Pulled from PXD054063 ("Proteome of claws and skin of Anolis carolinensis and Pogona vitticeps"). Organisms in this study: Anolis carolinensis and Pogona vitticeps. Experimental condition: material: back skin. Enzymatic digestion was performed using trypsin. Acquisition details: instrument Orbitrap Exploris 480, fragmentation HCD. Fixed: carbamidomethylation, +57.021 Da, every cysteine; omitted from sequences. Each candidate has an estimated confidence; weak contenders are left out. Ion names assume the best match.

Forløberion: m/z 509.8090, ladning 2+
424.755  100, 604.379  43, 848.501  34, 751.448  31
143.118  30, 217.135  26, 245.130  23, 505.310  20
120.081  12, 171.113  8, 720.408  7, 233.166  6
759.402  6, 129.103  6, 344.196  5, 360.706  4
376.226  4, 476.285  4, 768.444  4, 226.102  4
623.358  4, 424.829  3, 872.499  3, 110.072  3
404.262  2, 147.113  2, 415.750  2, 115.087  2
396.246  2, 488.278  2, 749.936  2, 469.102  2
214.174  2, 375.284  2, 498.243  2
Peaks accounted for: Imm-F 120.081, y(1)-H2O 129.103, a(2) 143.118, y(1) 147.113, b(2) 171.113, PF-CO internal 217.135, PF internal 245.130, VPF internal 344.196, y(6)^2 376.226, y(3) 404.262, y(7)-H2O^2 415.750, y(7)^2 424.755, y(4) 505.310, y(5) 604.379, y(6) 751.448, y(7) 848.501, b(8) 872.499
Candidate peptides:
1) AVPFVTTRK, 0.99
Modified residues: none; Chemical formula: C47H79N13O12; Calculated mass: 1017.5971 Da; Backbone bonds with an ion: 6 of 8